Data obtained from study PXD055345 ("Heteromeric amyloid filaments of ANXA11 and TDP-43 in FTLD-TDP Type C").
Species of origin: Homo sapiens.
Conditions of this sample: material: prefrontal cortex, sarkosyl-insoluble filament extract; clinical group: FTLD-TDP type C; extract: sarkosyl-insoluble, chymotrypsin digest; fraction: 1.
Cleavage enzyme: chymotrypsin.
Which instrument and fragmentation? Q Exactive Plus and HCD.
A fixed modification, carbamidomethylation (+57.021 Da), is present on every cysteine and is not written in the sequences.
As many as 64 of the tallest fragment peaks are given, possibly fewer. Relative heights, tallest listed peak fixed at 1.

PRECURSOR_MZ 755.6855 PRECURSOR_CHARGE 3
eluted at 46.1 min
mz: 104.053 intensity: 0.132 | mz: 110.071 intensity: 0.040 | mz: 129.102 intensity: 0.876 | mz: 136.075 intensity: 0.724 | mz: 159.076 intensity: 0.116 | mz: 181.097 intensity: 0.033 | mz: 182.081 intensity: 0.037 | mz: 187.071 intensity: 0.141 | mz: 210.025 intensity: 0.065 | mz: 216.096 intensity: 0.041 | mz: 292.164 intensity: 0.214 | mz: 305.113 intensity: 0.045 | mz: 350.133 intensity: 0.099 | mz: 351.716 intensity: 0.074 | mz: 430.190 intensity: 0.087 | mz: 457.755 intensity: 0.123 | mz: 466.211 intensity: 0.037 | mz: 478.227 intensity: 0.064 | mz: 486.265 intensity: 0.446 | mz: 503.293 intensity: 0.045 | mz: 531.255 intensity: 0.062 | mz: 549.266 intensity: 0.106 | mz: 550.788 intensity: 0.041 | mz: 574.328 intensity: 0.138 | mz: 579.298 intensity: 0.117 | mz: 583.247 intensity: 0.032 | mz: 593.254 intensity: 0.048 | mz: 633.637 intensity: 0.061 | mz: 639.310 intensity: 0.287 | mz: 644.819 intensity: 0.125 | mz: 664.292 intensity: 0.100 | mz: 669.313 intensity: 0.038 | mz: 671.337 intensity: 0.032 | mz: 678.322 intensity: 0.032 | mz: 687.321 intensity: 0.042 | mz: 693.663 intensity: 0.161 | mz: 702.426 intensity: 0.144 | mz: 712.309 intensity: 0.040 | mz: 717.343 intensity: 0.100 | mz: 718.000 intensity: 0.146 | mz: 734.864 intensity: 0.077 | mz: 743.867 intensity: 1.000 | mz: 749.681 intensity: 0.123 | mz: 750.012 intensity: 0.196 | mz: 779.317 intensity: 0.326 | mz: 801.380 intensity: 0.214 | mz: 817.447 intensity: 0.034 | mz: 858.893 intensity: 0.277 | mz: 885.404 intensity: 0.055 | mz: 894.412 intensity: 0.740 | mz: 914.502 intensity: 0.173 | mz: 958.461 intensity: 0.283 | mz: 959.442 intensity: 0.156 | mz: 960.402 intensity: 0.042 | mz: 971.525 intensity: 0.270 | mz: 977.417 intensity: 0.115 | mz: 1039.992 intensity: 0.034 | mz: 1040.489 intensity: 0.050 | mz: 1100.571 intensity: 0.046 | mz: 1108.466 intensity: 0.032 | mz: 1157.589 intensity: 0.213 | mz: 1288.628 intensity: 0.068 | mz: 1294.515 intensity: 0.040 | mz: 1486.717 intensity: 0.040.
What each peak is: {"y4": 503.293, "y5 +A": 574.328, "y6 +K": 702.426, "y6++": 351.716, "y7 +D": 817.447, "y8 +P": 914.502, "y8++": 457.755, "y9 +G": 971.525, "y9++": 486.265, "y10 +E": 1100.571, "y10++": 550.788, "y11 +G": 1157.589, "y11++": 579.298, "y12 +M": 1288.628, "y12++": 644.819, "y14 +PT": 1486.717, "y14++": 743.867, "y15++ +D": 801.380, "y16++ +D": 858.893, "y17++ +A": 894.412, "y18++ +K": 958.461, "y18+++": 639.310, "y19++ +Y": 1039.992, "y19+++": 693.663, "y20+++ +A": 717.343, "b2 +DA": 187.071, "b3 +Y": 350.133, "b4 +K": 478.227, "b5 +A": 549.266, "b6 +D": 664.292, "b7 +D": 779.317, "b9 +PT": 977.417, "b10 +M": 1108.466, "b11++ +G": 583.247, "b12 +E": 1294.515, "y14-H2O++": 734.864, "y17-H2O++": 885.404, "b5-H2O": 531.255, "a2": 159.076, "precursor-H2O+++": 749.681, "precursor-NH3+++": 750.012, "int SQ": 216.096, "int YK": 292.164, "int KADD": 430.190, "M immonium": 104.053, "Y immonium": 136.075, "y19++ 13C": 1040.489}
Suggested sequence: DAYKADDPTMGEGPDKARSQL
Posterior probability: 0.99
Alternative assignments: none found
PTMs: none
Calculated monoisotopic mass: 2264.0379 Da
Intensity explained: 82%
Bond coverage: 16 of 20
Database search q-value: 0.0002
Protein match: Syntaxin-binding protein 1 (STXBP1, P61764)
Observed mass: 2264.035 Da
Order not fixed by the main ion series: P8-T9, R18-L21